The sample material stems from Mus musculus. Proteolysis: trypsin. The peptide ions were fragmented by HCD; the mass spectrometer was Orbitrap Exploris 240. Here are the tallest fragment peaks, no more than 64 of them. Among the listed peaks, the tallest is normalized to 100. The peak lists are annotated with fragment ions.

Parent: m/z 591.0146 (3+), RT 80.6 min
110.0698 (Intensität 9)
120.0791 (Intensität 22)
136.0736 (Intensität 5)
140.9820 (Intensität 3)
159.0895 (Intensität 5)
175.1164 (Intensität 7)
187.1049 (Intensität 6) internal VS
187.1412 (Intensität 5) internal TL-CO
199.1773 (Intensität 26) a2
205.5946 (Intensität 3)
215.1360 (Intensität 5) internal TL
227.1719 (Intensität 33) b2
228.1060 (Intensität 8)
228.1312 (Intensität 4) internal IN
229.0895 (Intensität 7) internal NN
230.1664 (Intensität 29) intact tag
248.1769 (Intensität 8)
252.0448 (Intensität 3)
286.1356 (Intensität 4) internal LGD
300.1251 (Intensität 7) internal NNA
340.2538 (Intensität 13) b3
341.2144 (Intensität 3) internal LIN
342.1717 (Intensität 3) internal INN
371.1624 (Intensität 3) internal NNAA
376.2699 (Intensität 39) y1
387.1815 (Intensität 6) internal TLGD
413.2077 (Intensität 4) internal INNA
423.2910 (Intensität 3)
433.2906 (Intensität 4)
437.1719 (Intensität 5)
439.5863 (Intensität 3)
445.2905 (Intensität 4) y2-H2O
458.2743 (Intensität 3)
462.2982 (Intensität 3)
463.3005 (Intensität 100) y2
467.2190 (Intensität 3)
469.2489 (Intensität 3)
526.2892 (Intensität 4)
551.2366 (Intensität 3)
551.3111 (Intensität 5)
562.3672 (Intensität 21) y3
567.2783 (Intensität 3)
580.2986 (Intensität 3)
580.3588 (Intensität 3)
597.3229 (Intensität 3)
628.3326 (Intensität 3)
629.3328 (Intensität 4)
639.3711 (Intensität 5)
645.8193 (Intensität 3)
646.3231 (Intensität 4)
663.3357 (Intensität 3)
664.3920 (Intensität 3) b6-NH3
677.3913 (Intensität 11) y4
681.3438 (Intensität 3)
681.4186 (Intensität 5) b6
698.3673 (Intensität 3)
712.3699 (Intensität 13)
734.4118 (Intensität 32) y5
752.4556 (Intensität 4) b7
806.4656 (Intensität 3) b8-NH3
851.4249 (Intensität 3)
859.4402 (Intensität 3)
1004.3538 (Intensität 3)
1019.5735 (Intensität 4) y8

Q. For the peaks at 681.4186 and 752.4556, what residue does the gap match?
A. Gap: 71.0370 | Match: alanine (A) | Residue mass: 71.0371

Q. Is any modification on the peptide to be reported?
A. Yes, it carries a TMT 6/10/11-plex tag on K15.

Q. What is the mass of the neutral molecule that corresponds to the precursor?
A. With 1.00728 as the proton mass, (m/z − 1.00728) × 3 = 1770.022 Da.

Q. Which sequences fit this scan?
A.
  LLLINNAATLGDVSK(+229.16)	99%

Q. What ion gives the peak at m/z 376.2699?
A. The ion at m/z 376.2699 is y1, corresponding to the last residue (K), charge 1+.

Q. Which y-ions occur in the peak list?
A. y1, y2, y3, y4, y5 and y8.

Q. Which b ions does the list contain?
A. b2, b3, b6 and b7.

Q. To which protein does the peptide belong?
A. Sepiapterin reductase (Spr, Q64105), residues 96 to 110.